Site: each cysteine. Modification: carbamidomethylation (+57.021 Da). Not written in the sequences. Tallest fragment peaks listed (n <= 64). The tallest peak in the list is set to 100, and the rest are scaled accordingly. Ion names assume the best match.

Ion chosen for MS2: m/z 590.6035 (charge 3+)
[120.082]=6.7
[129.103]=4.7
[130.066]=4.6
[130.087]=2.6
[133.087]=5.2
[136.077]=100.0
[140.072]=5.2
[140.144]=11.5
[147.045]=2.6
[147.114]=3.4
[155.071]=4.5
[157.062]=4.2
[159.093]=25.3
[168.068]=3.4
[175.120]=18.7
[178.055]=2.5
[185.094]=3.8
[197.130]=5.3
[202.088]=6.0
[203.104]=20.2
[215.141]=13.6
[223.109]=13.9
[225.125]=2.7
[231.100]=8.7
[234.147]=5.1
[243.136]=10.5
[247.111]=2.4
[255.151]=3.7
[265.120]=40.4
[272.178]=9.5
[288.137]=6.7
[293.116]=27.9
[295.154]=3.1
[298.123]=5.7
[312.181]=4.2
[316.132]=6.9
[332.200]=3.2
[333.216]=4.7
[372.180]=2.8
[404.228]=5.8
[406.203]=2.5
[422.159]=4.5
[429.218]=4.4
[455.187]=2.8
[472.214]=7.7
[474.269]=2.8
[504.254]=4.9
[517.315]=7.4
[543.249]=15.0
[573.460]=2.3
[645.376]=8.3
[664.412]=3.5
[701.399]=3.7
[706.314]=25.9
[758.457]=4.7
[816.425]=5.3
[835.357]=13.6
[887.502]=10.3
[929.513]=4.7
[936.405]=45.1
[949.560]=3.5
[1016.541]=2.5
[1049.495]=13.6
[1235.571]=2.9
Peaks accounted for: 136.077 -> imm Y, 936.405 -> y7, 265.120 -> a2, 293.116 -> b2, 706.314 -> y5, 159.093 -> imm W, 203.104 -> internal TE-28, 175.120 -> y1, 543.249 -> y4, 835.357 -> y6, 1049.495 -> y8, 215.141 -> internal IT, 243.136 -> internal EI, 231.100 -> internal TE, 472.214 -> y3, 316.132 -> internal EW, 288.137 -> internal EW-28, 298.123 -> internal EW-18, 197.130 -> internal IT-18, 429.218 -> internal IEW, 312.181 -> y2, 295.154 -> y2-17, 1235.571 -> y9, 455.187 -> y3-17, 372.180 -> internal EIE, 225.125 -> internal EI-18, 406.203 -> b3
Candidate: YEIEWITEYACHR
Confidence: very high, 99%
Mass error: +0.4 ppm
Explained intensity: 70%
Cleavages seen: 11 of 12
From protein: Cation-independent mannose-6-phosphate receptor (IGF2R, P11717)
Position in protein: 308-320

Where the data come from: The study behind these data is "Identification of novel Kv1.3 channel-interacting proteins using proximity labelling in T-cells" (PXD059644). Biological source: Homo sapiens. Conditions of this sample: strain: Jurkat clone E6-1; material: cells; medium: RPMI-1640 with 10% FBS. Enzyme used for proteolysis: trypsin. Analysis was carried out on Q Exactive. Charge deconvolution was applied to those fragments whose charge was readable.